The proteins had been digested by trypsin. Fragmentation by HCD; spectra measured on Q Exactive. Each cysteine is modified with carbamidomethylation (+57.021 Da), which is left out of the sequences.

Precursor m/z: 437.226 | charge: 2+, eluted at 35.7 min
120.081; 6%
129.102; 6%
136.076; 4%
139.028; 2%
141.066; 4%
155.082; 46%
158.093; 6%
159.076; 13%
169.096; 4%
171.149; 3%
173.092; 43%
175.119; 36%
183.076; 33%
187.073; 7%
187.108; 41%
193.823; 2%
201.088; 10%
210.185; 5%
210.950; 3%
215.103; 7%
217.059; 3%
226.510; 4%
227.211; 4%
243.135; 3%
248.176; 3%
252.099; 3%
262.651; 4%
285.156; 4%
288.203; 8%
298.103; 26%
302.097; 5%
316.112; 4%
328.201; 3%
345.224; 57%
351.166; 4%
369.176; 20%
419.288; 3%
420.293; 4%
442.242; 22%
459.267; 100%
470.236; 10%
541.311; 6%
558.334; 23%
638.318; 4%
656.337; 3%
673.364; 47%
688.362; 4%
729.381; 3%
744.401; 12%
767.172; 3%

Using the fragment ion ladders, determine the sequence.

The 2+ precursor at m/z 437.226 corresponds to a neutral mass of 872.437 Da.

In the y series, reading runs from the C-terminus and begins at water plus a proton (19.018):
y1 175.119: +156.101 = R
y2 288.203: +113.084 = L/I
y3 345.224: +57.021 = G
y4 459.267: +114.043 = N
y5 558.334: +99.067 = V
y6 673.364: +115.030 = D
y7 744.401: +71.037 = A
Interval from the last y ion to the full peptide (MH+): 129.04 = E

From a start of one proton (1.007), the b ions read from the N-terminal end:
b2 201.088: +200.081 = a mass that would fit A + E
b3 316.112: +115.024 = D

The assignment is EADVNGLR, and calculation gives its mass as 872.435 Da. The ladders do not distinguish L from I.

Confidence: confident, 99%
Annotation: y1-NH3 158.093, internal AD-CO 159.076, a2 173.092, y1 175.119, b2-H2O 183.076, internal AD 187.073, internal DV-CO 187.108, b2 201.088, internal DV 215.103, internal NGL 285.156, y2 288.203, b3-H2O 298.103, b3 316.112, y3-NH3 328.201, y3 345.224, y4-NH3 442.242, y4 459.267, y5-NH3 541.311, y5 558.334, y6-NH3 656.337, y6 673.364, y7 744.401